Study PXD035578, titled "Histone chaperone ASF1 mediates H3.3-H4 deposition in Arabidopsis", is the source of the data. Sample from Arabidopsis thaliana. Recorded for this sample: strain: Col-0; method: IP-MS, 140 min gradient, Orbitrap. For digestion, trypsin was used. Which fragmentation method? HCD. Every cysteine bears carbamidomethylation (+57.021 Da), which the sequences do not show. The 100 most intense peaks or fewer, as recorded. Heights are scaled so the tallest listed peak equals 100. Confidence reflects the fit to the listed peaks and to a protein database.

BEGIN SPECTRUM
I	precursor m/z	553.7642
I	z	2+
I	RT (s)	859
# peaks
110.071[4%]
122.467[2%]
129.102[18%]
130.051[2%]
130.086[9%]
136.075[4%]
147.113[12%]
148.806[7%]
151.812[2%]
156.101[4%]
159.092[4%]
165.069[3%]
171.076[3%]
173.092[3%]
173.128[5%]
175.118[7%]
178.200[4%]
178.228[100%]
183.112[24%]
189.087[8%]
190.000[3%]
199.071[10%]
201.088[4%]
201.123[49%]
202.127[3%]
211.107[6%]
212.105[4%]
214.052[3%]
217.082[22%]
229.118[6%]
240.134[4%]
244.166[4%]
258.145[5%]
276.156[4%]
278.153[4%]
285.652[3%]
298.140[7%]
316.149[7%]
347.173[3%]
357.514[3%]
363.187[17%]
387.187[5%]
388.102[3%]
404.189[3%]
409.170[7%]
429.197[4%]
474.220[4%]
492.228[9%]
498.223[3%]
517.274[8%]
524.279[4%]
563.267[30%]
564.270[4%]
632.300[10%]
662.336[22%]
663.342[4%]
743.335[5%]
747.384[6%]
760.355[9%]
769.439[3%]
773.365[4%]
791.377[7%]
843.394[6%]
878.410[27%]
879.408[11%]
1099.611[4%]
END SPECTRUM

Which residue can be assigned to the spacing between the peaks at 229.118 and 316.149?
A gap of 87.031 fits serine (S), residue mass 87.032.

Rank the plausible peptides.
EVSEVAESEK
Chance of being right: 99%

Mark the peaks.
147.113 y1 +K; 276.156 y2 +E; 363.187 y3 +S; 492.228 y4 +E; 563.267 y5 +A; 662.336 y6 +V; 791.377 y7 +E; 878.410 y8 +S; 229.118 b2 +EV; 316.149 b3 +S; 129.102 y1-H2O; 130.086 y1-NH3; 258.145 y2-H2O; 474.220 y4-H2O; 773.365 y7-H2O; 387.187 y7-H2O++; 211.107 b2-H2O; 298.140 b3-H2O; 201.123 a2; 173.092 internal-AE-CO; 189.087 internal-SE-CO; 199.071 internal-SE-H2O; 201.088 internal-AE; 217.082 internal-SE; 429.197 internal-EVAE; 202.127 a2 13C; 564.270 y5 13C; 663.342 y6 13C; 879.408 y8 13C

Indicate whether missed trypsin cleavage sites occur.
None present.

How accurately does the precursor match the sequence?
theoretical_mz=553.7642; error=0.0 ppm.

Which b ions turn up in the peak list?
b2 and b3.

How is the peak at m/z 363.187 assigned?
Peak m/z 363.187 -> y3: the last 3 residues (SEK), charge 1+.